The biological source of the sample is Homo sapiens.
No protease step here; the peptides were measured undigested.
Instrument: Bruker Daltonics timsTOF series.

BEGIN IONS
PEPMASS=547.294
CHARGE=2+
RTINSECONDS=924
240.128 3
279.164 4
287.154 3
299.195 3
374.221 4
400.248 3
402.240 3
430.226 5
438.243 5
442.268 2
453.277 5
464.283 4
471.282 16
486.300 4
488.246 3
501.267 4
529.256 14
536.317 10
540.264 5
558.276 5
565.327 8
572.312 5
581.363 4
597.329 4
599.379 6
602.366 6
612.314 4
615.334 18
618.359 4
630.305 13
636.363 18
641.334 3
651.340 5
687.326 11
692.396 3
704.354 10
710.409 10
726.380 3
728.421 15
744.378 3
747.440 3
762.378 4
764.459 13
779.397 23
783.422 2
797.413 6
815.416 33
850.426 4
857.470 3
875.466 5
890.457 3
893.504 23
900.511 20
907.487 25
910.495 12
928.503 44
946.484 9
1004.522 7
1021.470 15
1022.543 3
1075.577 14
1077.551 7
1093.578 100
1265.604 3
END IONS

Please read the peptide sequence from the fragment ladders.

The precursor ion (m/z 547.294, charge 2+) has a neutral mass of 1092.573 Da.

From a start of water plus a proton (19.018), the y ions read from the C-terminal end:
y2 279.164: +260.146 = a gap consistent with F + L/I
y4 464.283: +185.119 = a gap consistent with G + K
y5 565.327: +101.044 = T
y6 636.363: +71.036 = A
y7 764.459: +128.096 = K
y8 893.504: +129.045 = E
y9 1022.543: +129.039 = E
Going from the last y ion to the whole peptide (MH+): 71.04 = A

b series, read from the N-terminus, beginning at a proton (1.007):
b? 529.256: +528.249 = an unassigned stretch
b? 630.305: +101.049 = T
b? 687.326: +57.021 = G
b? 815.416: +128.090 = K
b? 928.503: +113.087 = L/I
Mass difference, last b ion to MH+ minus H2O: 147.07 = F

Peptide match AEEKATGKLF; calc. mass 1092.582 Da. Caveat: nothing in these steps tells L from I.

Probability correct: 0.99
Peak assignments: y2 at 279.164 | y4 at 464.283 | y5 at 565.327 | y6 at 636.363 | y7 at 764.459 | y8 at 893.504 | y9 at 1022.543 | b5 at 529.256 | b6 at 630.305 | b7 at 687.326 | b8 at 815.416 | b9 at 928.503 | y6-H2O at 618.359 | y7-NH3 at 747.440 | y7-NH3++ at 374.221 | y8-H2O++ at 438.243 | y9-H2O at 1004.522 | b8-H2O at 797.413 | b9-H2O at 910.495 | a5 at 501.267 | a9 at 900.511 | prec at 1093.578 | internal-TGKL at 400.248 | internal-EKAT at 430.226